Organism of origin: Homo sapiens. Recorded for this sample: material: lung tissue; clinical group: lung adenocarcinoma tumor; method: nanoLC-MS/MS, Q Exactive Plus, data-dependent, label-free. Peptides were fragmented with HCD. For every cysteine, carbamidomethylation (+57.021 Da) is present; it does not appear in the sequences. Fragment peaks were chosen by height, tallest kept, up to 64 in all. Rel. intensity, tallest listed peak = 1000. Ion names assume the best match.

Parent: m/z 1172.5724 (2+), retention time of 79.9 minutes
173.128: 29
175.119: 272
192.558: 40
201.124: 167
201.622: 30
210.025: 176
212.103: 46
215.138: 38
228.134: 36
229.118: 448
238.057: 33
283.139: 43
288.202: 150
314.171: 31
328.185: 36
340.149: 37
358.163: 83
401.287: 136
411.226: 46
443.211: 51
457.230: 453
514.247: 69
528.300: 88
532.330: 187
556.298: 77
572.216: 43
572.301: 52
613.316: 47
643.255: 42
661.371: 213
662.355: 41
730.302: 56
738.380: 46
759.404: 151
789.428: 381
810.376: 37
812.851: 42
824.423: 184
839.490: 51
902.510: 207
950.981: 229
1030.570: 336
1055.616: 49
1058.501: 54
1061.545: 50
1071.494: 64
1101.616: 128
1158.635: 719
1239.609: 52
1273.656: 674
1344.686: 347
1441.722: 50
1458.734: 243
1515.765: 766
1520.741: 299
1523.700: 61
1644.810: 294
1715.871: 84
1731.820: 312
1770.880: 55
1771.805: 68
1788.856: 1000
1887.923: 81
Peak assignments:
ion	m/z
y1 +R	175.119
y2 +L	288.202
y3 +L	401.287
y4 +M	532.330
y5 +E	661.371
y6 +Q	789.428
y7 +I	902.510
y8 +Q	1030.570
y9 +A	1101.616
y10 +G	1158.635
y11 +D	1273.656
y12 +A	1344.686
y13 +N	1458.734
y14 +G	1515.765
y15 +E	1644.810
y16 +S	1731.820
y17 +G	1788.856
y18 +V	1887.923
b2 +VE	229.118
b4 +LD	457.230
b5 +V	556.298
b6 +G	613.316
b11	1071.494
y13-NH3	1441.722
a2	201.124
a5	528.300
internal-LDV	328.185
internal-ELD-H2O	340.149
internal-ELD	358.163
Putative IDs:
* VELDVGSEGNADGAQIQEMLLR (prob. 99%)
Molecular formula: C97H162N28O37S
Mass error: -3.2 ppm
Share of listed intensity explained: 77%
Bond coverage: 19 of 21
From protein: Basement membrane-specific heparan sulfate proteoglycan core protein (HSPG2, P98160)
Precursor neutral mass: 2343.130 Da